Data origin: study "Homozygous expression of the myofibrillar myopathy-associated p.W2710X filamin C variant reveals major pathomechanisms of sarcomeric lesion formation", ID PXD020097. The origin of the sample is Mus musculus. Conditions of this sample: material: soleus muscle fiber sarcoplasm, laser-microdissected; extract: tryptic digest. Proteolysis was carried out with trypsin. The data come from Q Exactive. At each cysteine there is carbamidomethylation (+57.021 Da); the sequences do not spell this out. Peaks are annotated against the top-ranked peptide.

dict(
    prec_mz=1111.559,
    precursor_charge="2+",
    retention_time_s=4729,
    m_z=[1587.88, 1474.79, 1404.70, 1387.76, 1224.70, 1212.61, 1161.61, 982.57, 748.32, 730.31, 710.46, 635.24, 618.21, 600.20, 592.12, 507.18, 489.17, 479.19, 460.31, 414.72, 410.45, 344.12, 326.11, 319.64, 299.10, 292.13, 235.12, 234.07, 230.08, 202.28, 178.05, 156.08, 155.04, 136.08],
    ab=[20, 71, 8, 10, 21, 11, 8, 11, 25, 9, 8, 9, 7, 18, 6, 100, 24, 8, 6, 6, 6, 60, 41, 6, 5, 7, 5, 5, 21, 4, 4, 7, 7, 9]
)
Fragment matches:
460.31 → y4
710.46 → y6
982.57 → y9
1224.70 → y11
1387.76 → y12
1474.79 → y13
1587.88 → y14
230.08 → b3
344.12 → b4
507.18 → b5
635.24 → b6
748.32 → b7
155.04 → b2-H2O
326.11 → b4-H2O
489.17 → b5-H2O
618.21 → b6-NH3
730.31 → b7-H2O
479.19 → a5
292.13 → int. YQ
136.08 → imm Y
Best hit: [+27.9949]-SGGNYQISYLENSAHLTIVK
Confidence in the match: 85%
Other candidates: none of these - 15%
Calculated mass: 2221.1015 Da; Matched intensity: 83%; Bond coverage: 10 of 19; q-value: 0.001; Precursor neutral mass: 2221.103 Da; Order taken from the database: S1-G3, L10-E11, N12-A14, H15-L16, T17-K20